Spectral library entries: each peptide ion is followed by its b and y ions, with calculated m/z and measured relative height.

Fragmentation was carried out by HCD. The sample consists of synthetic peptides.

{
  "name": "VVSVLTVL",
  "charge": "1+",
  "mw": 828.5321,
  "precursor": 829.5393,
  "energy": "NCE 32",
  "productMz": [199.144,231.170,286.176,332.218,385.245,445.302,498.329,599.376],
  "RelativeIntensity": [0.64,0.28,1.00,0.09,0.62,0.05,0.19,0.28],
  "assignment": ["b2+","y2+","b3+","y3+","b4+","y4+","b5+","b6+"]
}

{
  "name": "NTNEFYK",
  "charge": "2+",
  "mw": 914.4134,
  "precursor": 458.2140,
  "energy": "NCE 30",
  "productMz": [147.113,216.098,310.176,401.193,457.245,459.183,586.287,700.330,801.378],
  "RelativeIntensity": [0.90,0.40,1.00,0.03,0.61,0.02,0.53,0.91,0.44],
  "assignment": ["y1+","b2+","y2+","y6++","y3+","b4+","y4+","y5+","y6+"]
}

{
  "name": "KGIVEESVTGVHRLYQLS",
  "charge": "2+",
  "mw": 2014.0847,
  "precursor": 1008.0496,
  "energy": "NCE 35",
  "productMz": [106.050,110.071,186.124,219.134,299.208,347.193,398.276,527.319,618.833,656.361,696.883,743.393,744.894,753.425,779.441,834.957,842.462,858.949,898.986,916.500,943.509,944.002,955.528,1000.531,1015.568,1072.590,1099.599,1173.637,1236.658,1272.706,1359.738,1488.781,1617.823],
  "RelativeIntensity": [0.02,0.17,0.31,0.04,0.77,0.06,0.74,0.35,0.05,0.25,0.29,0.20,0.09,0.10,0.34,0.26,0.19,0.05,0.44,0.67,0.10,0.05,0.26,0.08,0.15,0.61,0.11,1.00,0.04,0.33,0.55,0.17,0.05],
  "assignment": ["y1+","Imm-H","b2+","y2+","b3+","y3+","b4+","b5+","b12++","b6+","b13++","b7+","y13++","b14++","y6+","b15++","b8+","y15++","b16++","y7+","b9+","y17++","b17++","b10+","y8+","y9+","b11+","y10+","b12+","y11+","y12+","y13+","y14+"]
}

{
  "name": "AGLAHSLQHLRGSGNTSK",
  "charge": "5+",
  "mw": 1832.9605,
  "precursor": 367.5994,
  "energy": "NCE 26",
  "productMz": [129.066,147.113,168.100,234.145,242.150,335.193,352.856,403.709,450.246,460.251,462.248,462.585,507.934,528.781,531.613,537.278,569.308,592.810,649.352,692.868,693.373,750.395,761.398],
  "RelativeIntensity": [0.10,0.30,0.02,0.23,0.08,0.11,0.12,0.08,0.02,0.38,0.17,0.12,0.82,0.55,0.84,0.09,0.03,0.20,0.20,1.00,0.69,0.03,0.03],
  "assignment": ["b2+","y1+","y3++","y2+","b3+","y3+","y10+++","y8++","b5+","y9++","y13+++","b14+++","y14+++","y10++","y15+++","b6+","y16+++","y11++","y12++","y13++","b14++","b15++","y14++"]
}

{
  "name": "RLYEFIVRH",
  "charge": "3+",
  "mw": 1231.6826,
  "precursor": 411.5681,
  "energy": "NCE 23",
  "productMz": [156.077,206.127,262.669,270.192,281.653,312.178,336.203,355.187,400.724,411.246,433.256,524.330,539.314,562.298,671.399,709.367,822.451],
  "RelativeIntensity": [0.12,0.06,0.15,0.05,0.03,0.10,0.17,0.02,0.01,1.00,0.21,0.39,0.26,0.61,0.11,0.48,0.05],
  "assignment": ["y1+","y3++","y4++","b2+","b4++","y2+","y5++","b5++","y6++","y3+","b3+","y4+","b8++","b4+","y5+","b5+","b6+"]
}